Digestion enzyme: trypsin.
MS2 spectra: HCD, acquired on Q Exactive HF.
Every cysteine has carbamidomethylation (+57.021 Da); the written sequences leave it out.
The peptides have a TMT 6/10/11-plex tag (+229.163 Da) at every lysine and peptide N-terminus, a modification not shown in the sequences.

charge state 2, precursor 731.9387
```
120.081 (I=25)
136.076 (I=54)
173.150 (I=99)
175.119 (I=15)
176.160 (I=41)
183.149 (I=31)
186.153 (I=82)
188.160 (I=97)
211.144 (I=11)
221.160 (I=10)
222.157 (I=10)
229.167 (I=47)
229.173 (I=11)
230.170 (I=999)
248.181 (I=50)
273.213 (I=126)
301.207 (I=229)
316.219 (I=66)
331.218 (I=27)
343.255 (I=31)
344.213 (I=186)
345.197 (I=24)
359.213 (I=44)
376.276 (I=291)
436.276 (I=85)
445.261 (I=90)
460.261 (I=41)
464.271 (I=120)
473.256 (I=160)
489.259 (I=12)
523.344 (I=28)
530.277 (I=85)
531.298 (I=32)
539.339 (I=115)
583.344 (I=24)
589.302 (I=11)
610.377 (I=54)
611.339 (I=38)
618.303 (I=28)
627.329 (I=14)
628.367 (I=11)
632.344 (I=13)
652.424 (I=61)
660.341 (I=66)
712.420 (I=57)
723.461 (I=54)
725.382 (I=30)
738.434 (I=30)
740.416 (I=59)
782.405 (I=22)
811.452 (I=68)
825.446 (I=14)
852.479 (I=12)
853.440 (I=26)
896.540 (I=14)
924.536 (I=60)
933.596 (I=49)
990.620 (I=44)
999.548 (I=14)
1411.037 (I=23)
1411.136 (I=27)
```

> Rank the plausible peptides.
NEGPLALYK (99%)

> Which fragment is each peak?
376.276 y1
539.339 y2
652.424 y3
723.461 y4
933.596 y6
990.620 y7
344.213 b1
473.256 b2
530.277 b3
627.329 b4
740.416 b5
811.452 b6
924.536 b7
316.219 a1
445.261 a2
712.420 a5
896.540 a7
136.076 imm. Y
230.170 tag ion

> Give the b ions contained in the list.
b1, b2, b3, b4, b5, b6 and b7.